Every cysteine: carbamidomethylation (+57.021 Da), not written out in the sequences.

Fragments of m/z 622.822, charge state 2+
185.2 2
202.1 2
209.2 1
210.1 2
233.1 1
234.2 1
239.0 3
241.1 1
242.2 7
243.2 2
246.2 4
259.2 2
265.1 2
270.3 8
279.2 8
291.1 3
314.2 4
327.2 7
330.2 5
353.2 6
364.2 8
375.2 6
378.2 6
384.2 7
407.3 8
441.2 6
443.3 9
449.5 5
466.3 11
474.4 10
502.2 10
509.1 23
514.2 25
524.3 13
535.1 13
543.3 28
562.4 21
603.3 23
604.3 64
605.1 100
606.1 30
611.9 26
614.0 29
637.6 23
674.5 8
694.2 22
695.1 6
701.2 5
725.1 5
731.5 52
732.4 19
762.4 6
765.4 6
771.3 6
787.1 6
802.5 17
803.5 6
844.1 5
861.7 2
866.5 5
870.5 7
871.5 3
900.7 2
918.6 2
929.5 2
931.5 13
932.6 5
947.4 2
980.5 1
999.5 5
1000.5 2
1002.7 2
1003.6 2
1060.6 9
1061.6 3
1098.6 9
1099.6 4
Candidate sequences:
1. LESIAEQETPK (95%)
Modifications: none
Theoretical neutral mass: 1243.6296 Da
From protein: DNA polymerase gamma (MIP1, P15801)
Organism: Saccharomyces cerevisiae
Measured neutral mass: 1243.629 Da
Residues the ladder does not order: L1-S3, E6-Q7, E8-P10
Matched peaks: y4 = 474.4; y6 +EQ = 731.5; y7 +A = 802.5; b3 +LES = 330.2; b4 +I = 443.3; b5 +A = 514.2; b7 +EQ = 771.3; b10 +ETP = 1098.6; y3-18 = 327.2; p-18^2 = 614.0; y6 M+1 = 732.4; y7 M+1 = 803.5; b10 M+1 = 1099.6

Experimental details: Taxonomy: Saccharomyces cerevisiae. Sample conditions: material: Snf2-GFP affinity purification; extract: GFP nanobody pull-down, in-gel trypsin digest. Digestion: trypsin. The experiment used Orbitrap Fusion as its mass spectrometer. Expect fragment mass errors of up to 0.5 m/z.